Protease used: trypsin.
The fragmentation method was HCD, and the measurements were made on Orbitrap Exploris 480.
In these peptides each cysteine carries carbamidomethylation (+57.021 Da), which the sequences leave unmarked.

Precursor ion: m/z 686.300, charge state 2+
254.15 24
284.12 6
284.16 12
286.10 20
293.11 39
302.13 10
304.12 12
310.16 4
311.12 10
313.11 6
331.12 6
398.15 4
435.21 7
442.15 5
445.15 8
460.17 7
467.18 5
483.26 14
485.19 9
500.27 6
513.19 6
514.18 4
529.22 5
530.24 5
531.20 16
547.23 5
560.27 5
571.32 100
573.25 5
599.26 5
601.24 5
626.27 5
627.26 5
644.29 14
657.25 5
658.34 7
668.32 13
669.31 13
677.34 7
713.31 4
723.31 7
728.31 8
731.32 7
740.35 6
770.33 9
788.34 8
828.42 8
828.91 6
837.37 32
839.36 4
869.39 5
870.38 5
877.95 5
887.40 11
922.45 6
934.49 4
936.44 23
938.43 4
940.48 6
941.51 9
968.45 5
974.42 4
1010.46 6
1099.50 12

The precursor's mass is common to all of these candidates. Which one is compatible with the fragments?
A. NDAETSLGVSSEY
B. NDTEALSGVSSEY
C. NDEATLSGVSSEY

B, that is, NDTEALSGVSSEY.

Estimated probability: 99%
Ions assigned:
mz,ion
311.12,y2
398.15,y3
485.19,y4
728.31,y7
331.12,b3
460.17,b4
531.20,b5
644.29,b6
731.32,b7
788.34,b8
887.40,b9
974.42,b10
293.11,y2-H2O
467.18,y4-H2O
313.11,b3-H2O
442.15,b4-H2O
513.19,b5-H2O
514.18,b5-NH3
626.27,b6-H2O
627.26,b6-NH3
713.31,b7-H2O
770.33,b8-H2O
869.39,b9-H2O
870.38,b9-NH3
284.12,int(TEA-H2O)
286.10,int(SSE-H2O)
302.13,int(TEA)
304.12,int(SSE)